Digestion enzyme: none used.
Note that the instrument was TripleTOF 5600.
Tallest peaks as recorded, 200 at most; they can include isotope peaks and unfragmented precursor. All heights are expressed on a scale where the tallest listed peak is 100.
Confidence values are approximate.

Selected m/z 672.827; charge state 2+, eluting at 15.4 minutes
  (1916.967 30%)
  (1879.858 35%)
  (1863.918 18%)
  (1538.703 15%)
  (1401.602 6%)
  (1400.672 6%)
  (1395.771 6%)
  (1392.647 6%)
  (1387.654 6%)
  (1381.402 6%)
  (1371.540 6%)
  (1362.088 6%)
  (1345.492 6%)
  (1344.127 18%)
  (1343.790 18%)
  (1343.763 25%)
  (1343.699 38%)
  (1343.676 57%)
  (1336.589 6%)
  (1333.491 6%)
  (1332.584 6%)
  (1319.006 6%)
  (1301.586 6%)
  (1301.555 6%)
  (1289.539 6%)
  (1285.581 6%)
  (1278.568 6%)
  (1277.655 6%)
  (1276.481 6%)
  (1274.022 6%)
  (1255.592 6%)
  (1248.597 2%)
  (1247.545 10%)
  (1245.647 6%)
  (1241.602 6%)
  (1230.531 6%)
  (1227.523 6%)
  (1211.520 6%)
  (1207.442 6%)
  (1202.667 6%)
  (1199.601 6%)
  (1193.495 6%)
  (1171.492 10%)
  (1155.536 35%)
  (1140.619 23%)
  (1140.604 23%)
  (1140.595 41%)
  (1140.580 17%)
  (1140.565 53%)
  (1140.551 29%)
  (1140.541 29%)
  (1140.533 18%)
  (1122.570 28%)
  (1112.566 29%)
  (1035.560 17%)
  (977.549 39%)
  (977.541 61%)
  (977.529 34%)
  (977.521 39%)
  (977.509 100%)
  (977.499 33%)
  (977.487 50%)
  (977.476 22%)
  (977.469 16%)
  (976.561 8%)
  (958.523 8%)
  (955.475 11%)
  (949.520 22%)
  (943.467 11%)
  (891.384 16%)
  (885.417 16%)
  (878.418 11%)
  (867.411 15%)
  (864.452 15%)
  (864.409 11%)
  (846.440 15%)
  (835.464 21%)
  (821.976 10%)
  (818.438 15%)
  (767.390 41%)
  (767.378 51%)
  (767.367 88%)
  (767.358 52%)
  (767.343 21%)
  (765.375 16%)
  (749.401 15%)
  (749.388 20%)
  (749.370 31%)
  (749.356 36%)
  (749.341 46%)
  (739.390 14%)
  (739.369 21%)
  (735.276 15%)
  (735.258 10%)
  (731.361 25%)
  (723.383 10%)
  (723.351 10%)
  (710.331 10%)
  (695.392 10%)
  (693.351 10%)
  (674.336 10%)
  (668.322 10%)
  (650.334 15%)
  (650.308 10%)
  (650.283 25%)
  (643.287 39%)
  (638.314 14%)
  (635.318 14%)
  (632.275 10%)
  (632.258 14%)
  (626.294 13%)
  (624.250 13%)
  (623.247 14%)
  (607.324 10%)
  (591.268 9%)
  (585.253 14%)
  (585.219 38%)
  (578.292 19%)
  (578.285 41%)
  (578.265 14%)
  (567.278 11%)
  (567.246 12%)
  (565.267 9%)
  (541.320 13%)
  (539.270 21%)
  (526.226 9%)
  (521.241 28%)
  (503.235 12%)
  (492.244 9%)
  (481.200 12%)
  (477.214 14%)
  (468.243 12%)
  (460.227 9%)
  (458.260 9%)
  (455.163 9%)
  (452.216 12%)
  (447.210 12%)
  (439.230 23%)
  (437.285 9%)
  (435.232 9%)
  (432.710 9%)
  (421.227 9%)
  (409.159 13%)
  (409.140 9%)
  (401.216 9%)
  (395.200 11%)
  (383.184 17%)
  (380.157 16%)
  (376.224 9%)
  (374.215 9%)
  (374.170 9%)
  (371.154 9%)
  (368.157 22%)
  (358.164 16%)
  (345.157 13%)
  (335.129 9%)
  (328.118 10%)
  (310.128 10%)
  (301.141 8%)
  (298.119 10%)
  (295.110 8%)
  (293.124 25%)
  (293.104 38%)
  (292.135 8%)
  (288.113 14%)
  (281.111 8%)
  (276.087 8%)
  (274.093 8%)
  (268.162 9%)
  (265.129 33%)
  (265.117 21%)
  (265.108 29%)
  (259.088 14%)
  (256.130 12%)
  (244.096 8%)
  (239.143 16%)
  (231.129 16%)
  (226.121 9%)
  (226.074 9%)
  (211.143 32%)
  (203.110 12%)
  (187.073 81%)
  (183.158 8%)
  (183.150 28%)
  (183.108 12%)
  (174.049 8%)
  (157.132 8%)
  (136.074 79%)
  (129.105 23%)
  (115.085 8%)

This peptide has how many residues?
The peptide has 13 residues.

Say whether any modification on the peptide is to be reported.
None.

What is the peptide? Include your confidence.
GDGVTHTVPIYEG - 99%

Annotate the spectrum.
imm Y 136.074; y2-H2O 187.073; y3 368.157; internal PIY 374.215; internal GVTH 395.200; b9 2+ 432.710; internal HTVP 435.232; internal VTHT 439.230; b6 567.246; y5 578.285; b12-H2O 2+ 626.294; b12 2+ 635.318; b7-H2O 650.283; b7 668.322; a8 739.369; b8-H2O 749.356; b8 767.367; b9-H2O 846.440; b9 864.452; a10 949.520; b10 977.509; a11 1112.566; b11-H2O 1122.570; b11 1140.565

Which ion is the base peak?
Ion: b10. m/z: 977.509. Corresponds to the first 10 residues (GDGVTHTVPI), charge 1+.